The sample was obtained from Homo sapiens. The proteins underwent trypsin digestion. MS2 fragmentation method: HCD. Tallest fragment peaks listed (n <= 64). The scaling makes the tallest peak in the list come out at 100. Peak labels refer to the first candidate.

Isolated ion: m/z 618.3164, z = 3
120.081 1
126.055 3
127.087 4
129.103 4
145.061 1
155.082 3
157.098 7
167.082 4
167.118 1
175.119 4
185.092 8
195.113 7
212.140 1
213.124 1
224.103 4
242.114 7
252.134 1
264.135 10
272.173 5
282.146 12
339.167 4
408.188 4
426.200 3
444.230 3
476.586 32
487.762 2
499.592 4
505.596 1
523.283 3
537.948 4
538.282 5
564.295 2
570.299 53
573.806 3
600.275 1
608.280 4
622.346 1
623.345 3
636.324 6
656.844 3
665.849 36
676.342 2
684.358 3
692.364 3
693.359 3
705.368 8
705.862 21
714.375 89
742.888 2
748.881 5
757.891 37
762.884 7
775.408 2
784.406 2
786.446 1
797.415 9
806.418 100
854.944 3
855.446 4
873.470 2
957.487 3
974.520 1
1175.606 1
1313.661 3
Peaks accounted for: 175.12 (y1), 272.17 (y2), 786.45 (y7), 873.47 (y8), 974.52 (y9), 487.76 (y9++), 523.28 (y10++), 573.81 (y11++), 665.85 (y13++), 714.38 (y14++), 757.89 (y15++), 806.42 (y16++), 537.95 (y16+++), 854.94 (y17++), 570.30 (y17+++), 145.06 (b2), 242.11 (b3), 339.17 (b4), 426.20 (b5), 622.35 (y6-NH3), 957.49 (y9-NH3), 1313.66 (y13-NH3), 656.84 (y13-H2O++), 705.37 (y14-H2O++), 705.86 (y14-NH3++), 748.88 (y15-H2O++), 797.42 (y16-H2O++), 224.10 (b3-H2O), 408.19 (b5-H2O), 127.09 (internal-GP-CO), 155.08 (internal-GP), 157.10 (internal-PS-CO), 167.08 (internal-PS-H2O), 167.12 (internal-PP-CO), 185.09 (internal-PS), 195.11 (internal-PP), 252.13 (internal-GPP), 264.14 (internal-PPS-H2O), 282.15 (internal-PPS), 120.08 (immonium F), 538.28 (y16+++ iso1), 855.45 (y17++ iso1)
Peptide matches: {"SGPPSPPSTATSFGGPRPR": 0.99}
Modified residues: none | Elemental formula: C80H125N25O26 | Calculated mass: 1851.9228 Da | Explained intensity: 85% | Cleavages seen: 12 of 18 | Residues whose order the peaks leave open: S1-G2, P7-S8, F13-R17